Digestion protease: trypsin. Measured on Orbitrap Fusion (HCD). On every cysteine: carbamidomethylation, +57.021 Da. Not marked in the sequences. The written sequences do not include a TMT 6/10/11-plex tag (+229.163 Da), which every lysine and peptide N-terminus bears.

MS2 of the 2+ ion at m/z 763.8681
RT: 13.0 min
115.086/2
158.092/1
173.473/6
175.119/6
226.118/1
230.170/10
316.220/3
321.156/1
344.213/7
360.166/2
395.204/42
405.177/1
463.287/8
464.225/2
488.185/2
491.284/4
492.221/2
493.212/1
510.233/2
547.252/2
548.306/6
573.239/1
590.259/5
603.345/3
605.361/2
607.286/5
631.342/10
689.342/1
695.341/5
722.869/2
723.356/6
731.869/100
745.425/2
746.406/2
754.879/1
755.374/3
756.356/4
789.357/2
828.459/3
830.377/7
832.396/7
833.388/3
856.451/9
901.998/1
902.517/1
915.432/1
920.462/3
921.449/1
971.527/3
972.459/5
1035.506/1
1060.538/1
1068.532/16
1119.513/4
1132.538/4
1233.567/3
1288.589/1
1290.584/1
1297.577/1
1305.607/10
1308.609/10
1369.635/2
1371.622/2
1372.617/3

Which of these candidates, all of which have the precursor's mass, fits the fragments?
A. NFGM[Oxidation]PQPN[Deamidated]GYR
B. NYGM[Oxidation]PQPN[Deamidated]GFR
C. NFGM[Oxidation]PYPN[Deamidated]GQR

Answer A: NFGM[Oxidation]PQPN[Deamidated]GYR. Matched b and y ion counts: 11 for A, 2 for B and 6 for C.

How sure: secure
Peaks accounted for: parent-CH4SO^2+ = 731.869; y3 = 395.204; b8-CH4SO = 1068.532; intact tag = 230.170; b4-CH4SO = 631.342; b6-CH4SO = 856.451; a2 = 463.287; b1 = 344.213; y7 = 832.396; y1 = 175.119; b3 = 548.306; b4 = 695.341; y9-CH4SO = 972.459; y5-NH3 = 590.259; y5 = 607.286; b2 = 491.284; b8 = 1132.538; b6 = 920.462; a1 = 316.220; y4-H2O = 492.221; y4 = 510.233; y8-CH4SO = 915.432; y4-NH3 = 493.212; y2-NH3 = 321.156; y1-NH3 = 158.092